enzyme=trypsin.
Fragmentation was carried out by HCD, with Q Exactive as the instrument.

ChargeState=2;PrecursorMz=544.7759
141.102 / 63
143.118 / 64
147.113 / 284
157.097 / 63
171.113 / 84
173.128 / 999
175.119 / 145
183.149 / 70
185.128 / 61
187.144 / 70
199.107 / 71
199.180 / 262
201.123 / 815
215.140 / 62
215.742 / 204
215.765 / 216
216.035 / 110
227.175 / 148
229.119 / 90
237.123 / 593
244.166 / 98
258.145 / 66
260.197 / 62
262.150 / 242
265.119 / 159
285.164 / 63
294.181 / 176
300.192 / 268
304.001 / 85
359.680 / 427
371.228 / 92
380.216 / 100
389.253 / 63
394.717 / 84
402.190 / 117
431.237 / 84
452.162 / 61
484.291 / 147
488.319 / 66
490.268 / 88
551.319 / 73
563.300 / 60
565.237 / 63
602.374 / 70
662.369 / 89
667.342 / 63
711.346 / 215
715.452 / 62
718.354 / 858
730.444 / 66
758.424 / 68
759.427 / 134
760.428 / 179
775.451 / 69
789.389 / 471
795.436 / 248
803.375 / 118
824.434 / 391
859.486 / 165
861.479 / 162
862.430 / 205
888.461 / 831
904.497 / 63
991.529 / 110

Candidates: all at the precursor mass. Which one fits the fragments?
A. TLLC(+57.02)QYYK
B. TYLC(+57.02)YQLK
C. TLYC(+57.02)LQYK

Best fit: B
Matching b and y ions: 2 for A, 6 for B and 4 for C.

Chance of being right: 99%
Peak identities: 147.113 = y1, 237.123 = a2, 260.197 = y2, 265.119 = b2, 371.228 = y3-NH3, 551.319 = y4, 711.346 = y5, 824.434 = y6
Likely interfering peptide: TVVAPMLDSR, charge 2, m/z 544.79; its peaks: 175.119 = y1, 201.123 = b2, 262.150 = y2, 300.192 = b3, 718.354 = y6, 789.389 = y7, 888.461 = y8